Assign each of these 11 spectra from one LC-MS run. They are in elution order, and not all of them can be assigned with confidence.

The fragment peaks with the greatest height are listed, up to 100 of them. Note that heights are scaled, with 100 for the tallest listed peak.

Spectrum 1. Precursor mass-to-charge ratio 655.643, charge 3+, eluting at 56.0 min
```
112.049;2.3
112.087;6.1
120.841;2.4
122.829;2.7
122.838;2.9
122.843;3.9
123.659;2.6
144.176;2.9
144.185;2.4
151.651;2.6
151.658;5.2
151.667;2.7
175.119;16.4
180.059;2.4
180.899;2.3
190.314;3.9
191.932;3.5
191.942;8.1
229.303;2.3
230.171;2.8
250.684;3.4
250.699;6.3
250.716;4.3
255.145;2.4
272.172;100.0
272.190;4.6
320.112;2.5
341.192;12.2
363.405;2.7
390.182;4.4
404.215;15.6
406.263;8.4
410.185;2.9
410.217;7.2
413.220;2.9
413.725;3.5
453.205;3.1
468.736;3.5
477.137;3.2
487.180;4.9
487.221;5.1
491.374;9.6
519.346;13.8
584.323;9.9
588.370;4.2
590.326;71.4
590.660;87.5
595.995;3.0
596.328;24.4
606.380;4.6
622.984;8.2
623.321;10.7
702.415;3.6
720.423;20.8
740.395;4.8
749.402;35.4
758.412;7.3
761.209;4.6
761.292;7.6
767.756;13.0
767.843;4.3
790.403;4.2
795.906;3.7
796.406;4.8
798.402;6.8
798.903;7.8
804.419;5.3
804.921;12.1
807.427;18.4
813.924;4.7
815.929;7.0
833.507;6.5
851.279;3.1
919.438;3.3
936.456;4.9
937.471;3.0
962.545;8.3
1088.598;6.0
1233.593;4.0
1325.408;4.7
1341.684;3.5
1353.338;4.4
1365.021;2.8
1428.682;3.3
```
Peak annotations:
| m/z | ion |
|---|---|
| 175.119 | y(1)+ |
| 272.172 | y(2)+ |
| 390.182 | y(6)++ |
| 406.263 | b(1)+ |
| 519.346 | b(2)+ |
| 606.380 | b(3)+ |
| 720.423 | b(4)+ |
| 833.507 | b(5)+ |
| 962.545 | b(6)+ |
| 255.145 | y(2)-NH3+ |
| 341.192 | y(3)-H3PO4+ |
| 584.323 | y(5)-H3PO4+ |
| 453.205 | y(8)-H3PO4++ |
| 588.370 | b(3)-H2O+ |
| 702.415 | b(4)-H2O+ |
| 1088.598 | b(8)-H3PO4+ |
| 622.984 | precursor-H3PO4+++ |
| 112.087 | imm R-NH3 |
| 623.321 | precursor-H3PO4+++ 13C |
Sequences that fit:
1) [TMTpro]-TISNLEGS[Phospho]PSRS[Phospho]PR (90%)
2) [TMTpro]-TISNLEGS[Phospho]PS[Phospho]RSPR (10%)
Source protein: ERC protein 2 (Erc2, Q6PH08); Species: Mus musculus

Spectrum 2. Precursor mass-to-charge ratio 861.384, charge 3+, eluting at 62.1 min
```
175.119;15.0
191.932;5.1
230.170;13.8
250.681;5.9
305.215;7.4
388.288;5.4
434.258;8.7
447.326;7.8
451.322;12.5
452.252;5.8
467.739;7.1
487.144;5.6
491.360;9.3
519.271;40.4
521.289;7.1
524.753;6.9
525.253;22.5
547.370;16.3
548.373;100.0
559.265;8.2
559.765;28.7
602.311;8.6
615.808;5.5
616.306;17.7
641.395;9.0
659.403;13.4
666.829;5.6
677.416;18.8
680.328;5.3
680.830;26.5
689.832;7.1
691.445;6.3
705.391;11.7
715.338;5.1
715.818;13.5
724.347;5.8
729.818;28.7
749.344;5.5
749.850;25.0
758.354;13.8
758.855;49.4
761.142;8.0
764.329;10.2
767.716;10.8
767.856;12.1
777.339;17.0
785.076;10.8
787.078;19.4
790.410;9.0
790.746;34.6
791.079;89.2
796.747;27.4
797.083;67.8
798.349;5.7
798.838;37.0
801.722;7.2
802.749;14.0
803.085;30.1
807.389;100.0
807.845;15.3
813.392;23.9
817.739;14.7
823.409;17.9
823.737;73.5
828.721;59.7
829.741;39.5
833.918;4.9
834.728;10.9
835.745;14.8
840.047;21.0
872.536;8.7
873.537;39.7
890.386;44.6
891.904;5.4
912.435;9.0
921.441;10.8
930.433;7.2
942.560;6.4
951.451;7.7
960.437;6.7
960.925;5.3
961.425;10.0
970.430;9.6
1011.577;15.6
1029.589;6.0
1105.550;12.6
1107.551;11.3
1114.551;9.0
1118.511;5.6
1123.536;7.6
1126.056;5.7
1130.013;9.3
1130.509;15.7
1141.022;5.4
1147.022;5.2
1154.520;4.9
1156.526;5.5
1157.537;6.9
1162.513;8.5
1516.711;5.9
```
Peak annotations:
| m/z | ion |
|---|---|
| 175.119 | y(1)+ |
| 519.271 | y(4)+ |
| 777.339 | y(13)++ |
| 890.386 | y(15)++ |
| 452.252 | b(1)+ |
| 705.391 | b(4)-H3PO4+ |
| 828.721 | precursor-H3PO4+++ |
| 840.047 | precursor-CH4SO+++ |
| 305.215 | intact tag |
Sequences that fit:
1) [TMTpro]-M[Oxidation]IAS[Phospho]PEGSETMREEDAC[Carbamidomethyl]LR (90%)
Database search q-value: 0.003; Source protein: Erythrocyte membrane protein band 4.1 like 1 (Epb41l1, E9PV14); Species: Mus musculus

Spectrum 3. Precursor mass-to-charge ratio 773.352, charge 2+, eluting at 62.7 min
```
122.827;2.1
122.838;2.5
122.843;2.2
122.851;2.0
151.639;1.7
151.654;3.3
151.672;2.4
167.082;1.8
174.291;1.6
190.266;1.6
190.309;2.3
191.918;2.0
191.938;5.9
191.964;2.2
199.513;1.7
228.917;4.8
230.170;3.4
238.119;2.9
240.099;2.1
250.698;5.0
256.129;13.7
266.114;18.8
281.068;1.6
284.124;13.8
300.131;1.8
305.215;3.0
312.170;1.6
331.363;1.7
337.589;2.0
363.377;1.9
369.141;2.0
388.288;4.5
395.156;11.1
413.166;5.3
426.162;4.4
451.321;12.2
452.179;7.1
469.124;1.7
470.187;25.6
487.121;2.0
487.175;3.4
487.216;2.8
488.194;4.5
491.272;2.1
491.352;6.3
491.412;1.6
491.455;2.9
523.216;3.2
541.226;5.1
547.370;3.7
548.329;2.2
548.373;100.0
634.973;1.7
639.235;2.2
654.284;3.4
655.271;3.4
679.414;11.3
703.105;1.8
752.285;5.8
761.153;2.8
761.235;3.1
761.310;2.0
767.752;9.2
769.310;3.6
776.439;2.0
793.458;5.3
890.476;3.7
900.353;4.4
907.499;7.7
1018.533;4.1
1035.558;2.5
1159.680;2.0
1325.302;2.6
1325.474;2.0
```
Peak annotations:
| m/z | ion |
|---|---|
| 451.321 | y(1)+ |
| 548.373 | y(2)+ |
| 679.414 | y(3)+ |
| 793.458 | y(4)+ |
| 907.499 | y(5)+ |
| 1035.558 | y(7)+ |
| 890.476 | y(5)-NH3+ |
| 1018.533 | y(7)-NH3+ |
| 284.124 | b(3)-H3PO4+ |
| 413.166 | b(4)-H3PO4+ |
| 470.187 | b(5)-H3PO4+ |
| 541.226 | b(6)-H3PO4+ |
| 655.271 | b(7)-H3PO4+ |
| 769.310 | b(8)-H3PO4+ |
| 900.353 | b(9)-H3PO4+ |
| 300.131 | internal-ANN |
| 305.215 | intact tag |
Sequences that fit:
1) [Acetyl]-AST[Phospho]EGANNMPK[TMTpro] (50%)
2) [Acetyl]-AS[Phospho]TEGANNMPK[TMTpro] (50%)
Source protein: Excitatory amino acid transporter 2 (Slc1a2, P43006); Species: Mus musculus

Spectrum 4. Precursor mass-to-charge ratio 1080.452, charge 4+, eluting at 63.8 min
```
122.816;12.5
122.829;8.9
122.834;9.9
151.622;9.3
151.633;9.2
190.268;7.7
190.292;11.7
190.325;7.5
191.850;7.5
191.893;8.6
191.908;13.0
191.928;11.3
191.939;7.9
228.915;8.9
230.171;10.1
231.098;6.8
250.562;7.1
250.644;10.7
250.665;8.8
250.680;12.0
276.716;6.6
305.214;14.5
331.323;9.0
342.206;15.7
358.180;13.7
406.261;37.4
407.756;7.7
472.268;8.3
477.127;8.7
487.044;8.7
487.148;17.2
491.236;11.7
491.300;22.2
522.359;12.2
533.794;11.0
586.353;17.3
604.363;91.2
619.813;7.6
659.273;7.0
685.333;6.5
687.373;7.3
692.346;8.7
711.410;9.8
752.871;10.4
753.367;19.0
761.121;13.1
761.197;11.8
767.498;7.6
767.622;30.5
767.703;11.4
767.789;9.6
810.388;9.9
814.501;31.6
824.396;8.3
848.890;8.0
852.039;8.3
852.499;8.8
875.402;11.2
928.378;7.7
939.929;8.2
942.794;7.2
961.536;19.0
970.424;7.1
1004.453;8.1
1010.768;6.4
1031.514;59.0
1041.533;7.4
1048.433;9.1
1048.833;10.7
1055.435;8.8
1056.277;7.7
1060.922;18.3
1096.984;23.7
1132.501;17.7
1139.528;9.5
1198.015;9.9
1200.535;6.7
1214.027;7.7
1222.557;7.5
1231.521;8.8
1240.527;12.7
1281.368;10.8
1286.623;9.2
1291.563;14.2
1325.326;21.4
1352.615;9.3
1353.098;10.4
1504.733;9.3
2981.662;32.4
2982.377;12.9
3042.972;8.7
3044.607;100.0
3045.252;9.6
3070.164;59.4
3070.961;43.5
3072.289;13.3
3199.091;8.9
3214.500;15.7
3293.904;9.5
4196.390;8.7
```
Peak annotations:
| m/z | ion |
|---|---|
| 533.794 | y(6)++ |
| 619.813 | y(8)++ |
| 1504.733 | y(10)+ |
| 752.871 | y(10)++ |
| 810.388 | y(11)++ |
| 1096.984 | y(16)++ |
| 1132.501 | y(17)++ |
| 1240.527 | y(19)++ |
| 406.261 | b(1)+ |
| 604.363 | b(3)+ |
| 814.501 | b(5)+ |
| 961.536 | b(6)+ |
| 1231.521 | y(19)-H2O++ |
| 586.353 | b(3)-H2O+ |
| 358.180 | internal-PLM[Oxidation] |
| 305.214 | intact tag |
Sequences that fit:
1) [TMTpro]-TPTPLM[Oxidation]ANDS[Phospho]TET[Phospho]SEAGEEEEDHEGDSENK[TMTpro]ER (20%)
2) [TMTpro]-TPTPLM[Oxidation]ANDS[Phospho]TETS[Phospho]EAGEEEEDHEGDSENK[TMTpro]ER (20%)
3) [TMTpro]-TPTPLM[Oxidation]ANDS[Phospho]T[Phospho]ETSEAGEEEEDHEGDSENK[TMTpro]ER (20%)
4) [TMTpro]-TPTPLM[Oxidation]ANDSTET[Phospho]S[Phospho]EAGEEEEDHEGDSENK[TMTpro]ER (10%)

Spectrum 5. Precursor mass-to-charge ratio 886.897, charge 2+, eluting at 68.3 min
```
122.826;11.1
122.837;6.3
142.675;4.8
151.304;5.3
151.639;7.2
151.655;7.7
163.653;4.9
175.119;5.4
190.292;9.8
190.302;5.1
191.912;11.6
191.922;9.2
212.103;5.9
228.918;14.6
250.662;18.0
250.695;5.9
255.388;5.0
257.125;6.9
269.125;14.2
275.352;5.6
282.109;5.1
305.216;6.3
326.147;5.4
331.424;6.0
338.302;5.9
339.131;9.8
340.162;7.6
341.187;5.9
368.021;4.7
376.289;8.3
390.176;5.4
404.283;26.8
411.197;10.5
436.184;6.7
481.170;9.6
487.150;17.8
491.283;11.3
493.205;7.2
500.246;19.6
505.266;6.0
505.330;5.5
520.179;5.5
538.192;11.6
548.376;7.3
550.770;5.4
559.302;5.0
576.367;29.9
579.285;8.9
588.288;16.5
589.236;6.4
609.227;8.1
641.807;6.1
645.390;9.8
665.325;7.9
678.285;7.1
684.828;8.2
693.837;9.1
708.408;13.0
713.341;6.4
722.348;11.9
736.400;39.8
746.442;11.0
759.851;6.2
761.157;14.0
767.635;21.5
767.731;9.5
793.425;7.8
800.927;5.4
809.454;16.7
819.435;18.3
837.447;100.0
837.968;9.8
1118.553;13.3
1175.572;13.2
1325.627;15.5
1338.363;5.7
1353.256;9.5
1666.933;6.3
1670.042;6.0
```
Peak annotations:
| m/z | ion |
|---|---|
| 500.246 | y(7)+ |
| 404.283 | b(1)+ |
| 505.330 | b(2)+ |
| 576.367 | b(3)+ |
| 736.400 | b(4)+ |
| 837.447 | b(5)+ |
| 819.435 | b(5)-H2O+ |
| 1118.553 | b(8)-H3PO4+ |
| 1175.572 | b(9)-H3PO4+ |
| 376.289 | a(1)+ |
| 548.376 | a(3)+ |
| 708.408 | a(4)+ |
| 809.454 | a(5)+ |
| 212.103 | internal-GPG |
| 257.125 | internal-GGAA |
| 269.125 | internal-GPGG |
| 340.162 | internal-PGGGA |
| 411.197 | internal-PGGGAA |
| 305.216 | intact tag |
Sequences that fit:
1) [TMTpro]-VTAC[Carbamidomethyl]TPS[Phospho]DGPGGGAAA (90%)
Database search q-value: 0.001; Source protein: Delta-type opioid receptor (Oprd1, P32300); Species: Mus musculus

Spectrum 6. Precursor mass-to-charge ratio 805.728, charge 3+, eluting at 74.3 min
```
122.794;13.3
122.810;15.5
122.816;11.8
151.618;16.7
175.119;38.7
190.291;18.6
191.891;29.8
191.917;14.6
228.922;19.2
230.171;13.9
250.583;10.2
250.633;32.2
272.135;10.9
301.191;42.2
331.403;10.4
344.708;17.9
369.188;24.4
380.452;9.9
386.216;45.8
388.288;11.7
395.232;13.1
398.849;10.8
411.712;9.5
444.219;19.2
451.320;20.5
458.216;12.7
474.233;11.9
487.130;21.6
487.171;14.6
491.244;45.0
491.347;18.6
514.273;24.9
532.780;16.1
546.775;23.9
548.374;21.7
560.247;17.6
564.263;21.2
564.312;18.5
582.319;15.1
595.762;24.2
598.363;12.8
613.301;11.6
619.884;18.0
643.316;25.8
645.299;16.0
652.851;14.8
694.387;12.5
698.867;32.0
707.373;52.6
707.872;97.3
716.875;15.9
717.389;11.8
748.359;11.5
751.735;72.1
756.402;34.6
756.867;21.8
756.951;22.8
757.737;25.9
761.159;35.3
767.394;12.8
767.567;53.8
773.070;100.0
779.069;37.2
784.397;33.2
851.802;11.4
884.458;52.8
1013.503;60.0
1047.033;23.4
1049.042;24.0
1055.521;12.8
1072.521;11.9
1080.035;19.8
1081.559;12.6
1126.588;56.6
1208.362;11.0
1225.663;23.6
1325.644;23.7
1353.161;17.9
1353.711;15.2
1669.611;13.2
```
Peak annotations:
| m/z | ion |
|---|---|
| 175.119 | y(1)+ |
| 386.216 | y(3)+ |
| 514.273 | y(4)+ |
| 643.316 | y(5)+ |
| 756.402 | y(6)+ |
| 884.458 | y(7)+ |
| 1013.503 | y(8)+ |
| 1126.588 | y(9)+ |
| 1225.663 | y(10)+ |
| 1353.711 | y(12)+ |
| 458.216 | b(5)++ |
| 560.247 | b(7)++ |
| 595.762 | b(8)++ |
| 645.299 | b(9)++ |
| 272.135 | y(2)-NH3+ |
| 369.188 | y(3)-NH3+ |
| 301.191 | b(3)-H3PO4++ |
| 344.708 | b(4)-H3PO4++ |
| 546.775 | b(8)-H3PO4++ |
| 652.851 | b(10)-H3PO4++ |
| 773.070 | precursor-H3PO4+++ |
| 784.397 | precursor-CH4SO+++ |
Sequences that fit:
1) [TMTpro]-RAS[Phospho]SEM[Oxidation]GAVLEQLEQPNR (95%)
2) [TMTpro]-RASS[Phospho]EM[Oxidation]GAVLEQLEQPNR (5%)
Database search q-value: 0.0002; Source protein: Protocadherin 17 (Pcdh17, Q5HZI5); Species: Mus musculus

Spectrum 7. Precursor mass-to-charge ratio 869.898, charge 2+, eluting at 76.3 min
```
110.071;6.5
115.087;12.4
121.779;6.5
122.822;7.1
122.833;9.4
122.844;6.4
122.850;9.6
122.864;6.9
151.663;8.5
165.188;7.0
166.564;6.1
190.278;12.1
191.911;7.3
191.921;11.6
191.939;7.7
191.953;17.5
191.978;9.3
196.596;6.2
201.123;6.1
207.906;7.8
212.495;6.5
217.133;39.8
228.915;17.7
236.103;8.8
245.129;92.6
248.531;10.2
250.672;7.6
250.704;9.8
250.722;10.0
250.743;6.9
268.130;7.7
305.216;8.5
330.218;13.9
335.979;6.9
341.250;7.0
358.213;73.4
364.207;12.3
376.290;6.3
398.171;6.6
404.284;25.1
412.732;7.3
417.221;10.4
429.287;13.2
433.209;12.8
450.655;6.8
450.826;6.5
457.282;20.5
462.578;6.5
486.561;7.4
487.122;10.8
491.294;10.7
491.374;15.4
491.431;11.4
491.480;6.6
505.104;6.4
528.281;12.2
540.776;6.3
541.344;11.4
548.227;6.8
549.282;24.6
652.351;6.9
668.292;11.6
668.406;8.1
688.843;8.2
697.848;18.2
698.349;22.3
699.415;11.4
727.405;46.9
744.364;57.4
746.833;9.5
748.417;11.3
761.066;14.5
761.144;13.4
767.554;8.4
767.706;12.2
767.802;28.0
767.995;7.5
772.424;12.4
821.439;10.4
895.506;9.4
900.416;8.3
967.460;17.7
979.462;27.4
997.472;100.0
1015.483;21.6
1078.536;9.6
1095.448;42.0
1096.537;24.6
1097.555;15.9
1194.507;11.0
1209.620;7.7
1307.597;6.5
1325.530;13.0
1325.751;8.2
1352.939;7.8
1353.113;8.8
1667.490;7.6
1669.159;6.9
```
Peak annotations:
| m/z | ion |
|---|---|
| 404.284 | b(1)+ |
| 541.344 | b(2)+ |
| 727.405 | b(4)+ |
| 895.506 | b(6)+ |
| 1097.555 | b(8)+ |
| 549.282 | b(8)++ |
| 746.833 | b(11)++ |
| 697.848 | b(11)-H3PO4++ |
| 376.290 | a(1)+ |
| 699.415 | a(4)+ |
| 110.071 | imm H |
| 305.216 | intact tag |
| 698.349 | b(11)-H3PO4++ 13C |
Sequences that fit:
1) [TMTpro]-VHGEPASDLS[Phospho]DID (90%)
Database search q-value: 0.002; Source protein: Bromodomain-containing protein 1 (Brd1, G5E8P1); Species: Mus musculus

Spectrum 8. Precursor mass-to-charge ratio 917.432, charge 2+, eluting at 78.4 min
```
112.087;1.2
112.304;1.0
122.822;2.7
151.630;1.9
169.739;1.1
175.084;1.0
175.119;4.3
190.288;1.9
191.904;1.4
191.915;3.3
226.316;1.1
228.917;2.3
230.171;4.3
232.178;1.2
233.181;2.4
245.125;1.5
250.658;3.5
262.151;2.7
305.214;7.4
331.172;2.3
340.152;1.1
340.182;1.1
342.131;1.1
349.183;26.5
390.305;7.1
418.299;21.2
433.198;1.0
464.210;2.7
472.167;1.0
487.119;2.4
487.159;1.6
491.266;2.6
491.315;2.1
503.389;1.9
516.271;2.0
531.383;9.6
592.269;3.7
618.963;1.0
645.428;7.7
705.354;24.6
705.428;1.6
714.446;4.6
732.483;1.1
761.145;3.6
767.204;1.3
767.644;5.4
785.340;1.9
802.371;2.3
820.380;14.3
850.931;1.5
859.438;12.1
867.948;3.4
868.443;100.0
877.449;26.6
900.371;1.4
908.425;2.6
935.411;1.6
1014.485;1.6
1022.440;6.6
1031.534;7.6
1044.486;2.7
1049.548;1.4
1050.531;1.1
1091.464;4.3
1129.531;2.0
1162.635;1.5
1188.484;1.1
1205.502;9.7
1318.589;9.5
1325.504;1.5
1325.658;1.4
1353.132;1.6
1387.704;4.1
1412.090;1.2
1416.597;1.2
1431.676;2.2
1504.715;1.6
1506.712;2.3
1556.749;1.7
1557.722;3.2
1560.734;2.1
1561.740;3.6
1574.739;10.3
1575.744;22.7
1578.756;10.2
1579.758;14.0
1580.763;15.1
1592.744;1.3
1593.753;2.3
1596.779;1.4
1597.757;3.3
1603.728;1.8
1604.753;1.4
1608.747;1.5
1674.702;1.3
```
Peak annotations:
| m/z | ion |
|---|---|
| 175.119 | y(1)+ |
| 262.151 | y(2)+ |
| 349.183 | y(3)+ |
| 464.210 | y(4)+ |
| 592.269 | y(5)+ |
| 705.354 | y(6)+ |
| 820.380 | y(7)+ |
| 935.411 | y(8)+ |
| 1022.440 | y(9)+ |
| 418.299 | b(1)+ |
| 531.383 | b(2)+ |
| 645.428 | b(3)+ |
| 1014.485 | b(6)+ |
| 245.125 | y(2)-NH3+ |
| 331.172 | y(3)-H2O+ |
| 802.371 | y(7)-H2O+ |
| 1091.464 | y(10)-H3PO4+ |
| 1205.502 | y(11)-H3PO4+ |
| 1318.589 | y(12)-H3PO4+ |
| 714.446 | b(4)-H3PO4+ |
| 1031.534 | b(7)-H3PO4+ |
| 1387.704 | b(10)-H3PO4+ |
| 390.305 | a(1)+ |
| 503.389 | a(2)+ |
| 868.443 | precursor-H3PO4++ |
| 908.425 | precursor-H2O++ |
| 112.087 | imm R-NH3 |
| 305.214 | intact tag |
Sequences that fit:
1) [TMTpro]-LINS[Phospho]SDDLQDSSR (98%)
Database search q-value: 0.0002; Source protein: Myotubularin-related protein 12 (Mtmr12, Q80TA6); Species: Mus musculus

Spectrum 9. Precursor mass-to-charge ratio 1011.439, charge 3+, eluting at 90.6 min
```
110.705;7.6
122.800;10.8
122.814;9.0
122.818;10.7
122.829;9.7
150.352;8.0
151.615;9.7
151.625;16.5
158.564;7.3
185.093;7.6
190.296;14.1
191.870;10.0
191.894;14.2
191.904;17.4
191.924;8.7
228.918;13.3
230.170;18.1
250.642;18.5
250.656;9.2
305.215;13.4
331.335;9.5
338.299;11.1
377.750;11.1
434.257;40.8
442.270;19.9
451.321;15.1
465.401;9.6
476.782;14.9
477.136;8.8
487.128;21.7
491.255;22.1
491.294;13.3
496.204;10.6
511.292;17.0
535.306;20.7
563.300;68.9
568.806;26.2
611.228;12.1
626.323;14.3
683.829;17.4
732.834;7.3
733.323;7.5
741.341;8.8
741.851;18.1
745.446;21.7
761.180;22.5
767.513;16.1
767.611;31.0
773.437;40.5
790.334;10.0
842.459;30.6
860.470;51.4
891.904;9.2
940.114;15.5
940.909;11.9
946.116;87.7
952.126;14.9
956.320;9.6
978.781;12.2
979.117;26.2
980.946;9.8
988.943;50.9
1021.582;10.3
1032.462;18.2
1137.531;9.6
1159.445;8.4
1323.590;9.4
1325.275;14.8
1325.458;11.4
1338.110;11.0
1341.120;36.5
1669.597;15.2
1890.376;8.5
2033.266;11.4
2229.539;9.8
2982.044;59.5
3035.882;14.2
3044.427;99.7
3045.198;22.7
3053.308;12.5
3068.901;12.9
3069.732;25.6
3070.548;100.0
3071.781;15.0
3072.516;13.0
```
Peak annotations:
| m/z | ion |
|---|---|
| 451.321 | y(1)+ |
| 377.750 | y(3)++ |
| 442.270 | y(4)++ |
| 434.257 | b(1)+ |
| 563.300 | b(2)+ |
| 773.437 | b(4)+ |
| 860.470 | b(5)+ |
| 476.782 | y(5)-H3PO4++ |
| 790.334 | y(10)-H3PO4++ |
| 842.459 | b(5)-H2O+ |
| 535.306 | a(2)+ |
| 745.446 | a(4)+ |
| 978.781 | precursor-H3PO4+++ |
| 496.204 | internal-PPGED |
| 611.228 | internal-PPGEDD |
| 305.215 | intact tag |
| 979.117 | precursor-H3PO4+++ 13C |
Sequences that fit:
1) [TMTpro]-EEPISPPGEDDDDDS[Phospho]S[Phospho]ERFK[TMTpro] (99%)
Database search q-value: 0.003; Source protein: Metabotropic glutamate receptor 1 (Grm1, P97772); Species: Mus musculus

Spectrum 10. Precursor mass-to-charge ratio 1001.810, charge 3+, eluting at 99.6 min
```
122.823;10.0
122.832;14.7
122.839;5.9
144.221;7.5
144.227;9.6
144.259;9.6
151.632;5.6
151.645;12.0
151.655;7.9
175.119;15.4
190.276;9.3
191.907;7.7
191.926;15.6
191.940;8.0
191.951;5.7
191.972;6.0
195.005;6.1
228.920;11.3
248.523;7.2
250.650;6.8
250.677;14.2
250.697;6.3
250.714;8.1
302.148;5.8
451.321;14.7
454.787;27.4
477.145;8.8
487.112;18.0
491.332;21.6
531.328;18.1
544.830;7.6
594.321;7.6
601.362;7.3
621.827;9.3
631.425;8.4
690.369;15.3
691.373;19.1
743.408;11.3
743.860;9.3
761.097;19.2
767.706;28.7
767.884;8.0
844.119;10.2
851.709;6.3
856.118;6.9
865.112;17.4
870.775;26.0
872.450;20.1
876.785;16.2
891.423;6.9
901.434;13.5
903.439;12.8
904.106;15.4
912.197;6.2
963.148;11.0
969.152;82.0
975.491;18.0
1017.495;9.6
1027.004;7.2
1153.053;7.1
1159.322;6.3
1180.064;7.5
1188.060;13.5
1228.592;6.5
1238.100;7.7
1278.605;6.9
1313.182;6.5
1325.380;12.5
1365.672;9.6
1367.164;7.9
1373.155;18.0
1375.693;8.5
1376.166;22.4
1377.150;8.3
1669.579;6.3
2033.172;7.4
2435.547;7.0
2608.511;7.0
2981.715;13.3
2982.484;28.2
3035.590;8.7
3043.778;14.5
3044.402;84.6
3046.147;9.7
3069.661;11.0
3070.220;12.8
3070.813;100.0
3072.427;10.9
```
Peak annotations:
| m/z | ion |
|---|---|
| 175.119 | y(1)+ |
| 531.328 | y(5)+ |
| 743.408 | y(7)+ |
| 872.450 | y(8)+ |
| 621.827 | y(11)++ |
| 743.860 | y(13)++ |
| 901.434 | y(16)++ |
| 1153.053 | y(21)++ |
| 302.148 | y(3)-NH3+ |
| 601.362 | b(3)-H3PO4+ |
| 1017.495 | b(16)-H3PO4++ |
| 1188.060 | b(19)-H3PO4++ |
| 969.152 | precursor-H3PO4+++ |
Sequences that fit:
1) [TMTpro]-QVS[Phospho]LSSTDSLDEDRVDEPDVLGSR (80%)
2) [TMTpro]-QVSLS[Phospho]STDSLDEDRVDEPDVLGSR (5%)
Source protein: Telomerase-binding protein EST1A (Smg6, P61406); Species: Mus musculus

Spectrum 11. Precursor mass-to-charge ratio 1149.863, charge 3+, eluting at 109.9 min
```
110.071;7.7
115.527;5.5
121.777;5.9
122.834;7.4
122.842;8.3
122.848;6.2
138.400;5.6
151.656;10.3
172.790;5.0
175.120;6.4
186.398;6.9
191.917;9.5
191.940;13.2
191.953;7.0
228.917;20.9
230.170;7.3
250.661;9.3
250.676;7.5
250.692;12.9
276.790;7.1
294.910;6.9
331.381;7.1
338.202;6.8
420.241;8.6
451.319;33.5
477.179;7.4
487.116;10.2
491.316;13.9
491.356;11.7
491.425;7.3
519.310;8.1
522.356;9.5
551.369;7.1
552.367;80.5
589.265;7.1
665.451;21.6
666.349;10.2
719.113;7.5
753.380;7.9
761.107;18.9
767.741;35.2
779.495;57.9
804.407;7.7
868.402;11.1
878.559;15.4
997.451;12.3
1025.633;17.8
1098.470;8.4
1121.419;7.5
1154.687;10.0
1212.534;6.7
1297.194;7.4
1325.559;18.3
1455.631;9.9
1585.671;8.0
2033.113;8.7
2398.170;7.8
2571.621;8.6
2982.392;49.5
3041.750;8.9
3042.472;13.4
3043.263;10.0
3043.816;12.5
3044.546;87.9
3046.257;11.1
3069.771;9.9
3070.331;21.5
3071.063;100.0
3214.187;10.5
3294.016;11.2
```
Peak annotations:
| m/z | ion |
|---|---|
| 451.319 | y(1)+ |
| 552.367 | y(2)+ |
| 665.451 | y(3)+ |
| 779.495 | y(4)+ |
| 878.559 | y(5)+ |
| 1025.633 | y(6)+ |
| 1154.687 | y(7)+ |
| 420.241 | b(1)+ |
| 519.310 | b(2)+ |
| 666.349 | b(3)+ |
| 753.380 | b(4)+ |
| 868.402 | b(5)+ |
| 997.451 | b(6)+ |
| 1212.534 | b(8)+ |
| 1455.631 | b(10)+ |
| 804.407 | b(5)-CH4SO+ |
| 491.316 | a(2)+ |
| 589.265 | internal-PSQEF |
Sequences that fit:
1) [TMTpro]-DVM[Oxidation]SDETNNEETES[Phospho]PSQEFVNITK[TMTpro] (75%)
2) [TMTpro]-DVM[Oxidation]SDETNNEETESPS[Phospho]QEFVNITK[TMTpro] (15%)
3) [TMTpro]-DVM[Oxidation]SDETNNEET[Phospho]ESPSQEFVNITK[TMTpro] (10%)
Source protein: Microtubule-associated protein 1B (Map1b, P14873); Species: Mus musculus

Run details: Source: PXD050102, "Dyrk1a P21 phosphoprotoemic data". The sample was taken from Mus musculus. Whole brains snap-frozen, trypsin-digested, fractionated by solid-phase extraction; phosphopeptides enriched by site-specific antibody immunoaffinity (protein A beads); LC-MS/MS on Orbitrap Fusion. The protein sample was treated with trypsin for digestion. Peptides were fragmented with HCD and the spectra were recorded on Orbitrap Fusion.